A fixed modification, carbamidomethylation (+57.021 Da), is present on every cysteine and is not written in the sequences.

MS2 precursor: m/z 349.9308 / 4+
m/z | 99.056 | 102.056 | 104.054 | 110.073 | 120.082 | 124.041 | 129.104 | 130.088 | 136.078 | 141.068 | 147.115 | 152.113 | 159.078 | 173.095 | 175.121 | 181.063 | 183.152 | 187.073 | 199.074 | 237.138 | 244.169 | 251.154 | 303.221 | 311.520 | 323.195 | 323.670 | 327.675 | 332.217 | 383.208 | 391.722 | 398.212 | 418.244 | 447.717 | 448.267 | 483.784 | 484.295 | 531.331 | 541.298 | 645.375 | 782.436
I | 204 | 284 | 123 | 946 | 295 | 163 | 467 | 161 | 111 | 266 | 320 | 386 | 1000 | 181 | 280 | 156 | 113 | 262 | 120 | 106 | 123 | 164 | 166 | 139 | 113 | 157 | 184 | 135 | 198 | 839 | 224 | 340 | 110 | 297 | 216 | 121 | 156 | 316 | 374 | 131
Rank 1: DAEDALHNLDRK (confidence 99%)
Mods: none
Bonds covered: 10 of 11
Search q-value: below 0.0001
Source protein: Serine/arginine-rich splicing factor 10 (SRSF10, O75494)
Protein positions: 63-74
Observed mass: 1395.694 Da
Residues whose order the peaks leave open: D1-A2
What each peak is: immonium E (102.056), immonium H (110.073), y1-H2O+ (129.104), y1-NH3+ (130.088), y1+ (147.115), y2++ (152.113), a2+ (159.078), b2+ (187.073), int. LH (251.154), y5++ (323.195), y6-NH3++ (383.208), y6++ (391.722), y3+ (418.244), y7++ (448.267), y8++ (483.784), y4+ (531.331), y9++ (541.298), y5+ (645.375), y6+ (782.436)

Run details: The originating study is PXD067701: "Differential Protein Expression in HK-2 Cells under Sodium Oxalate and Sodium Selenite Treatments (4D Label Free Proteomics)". The biological source of the sample is Homo sapiens. Sample conditions: strain: HK-2; material: cells; treatment: sodium oxalate. The protein sample was treated with trypsin for digestion. MS/MS on Q Exactive, fragmentation by HCD.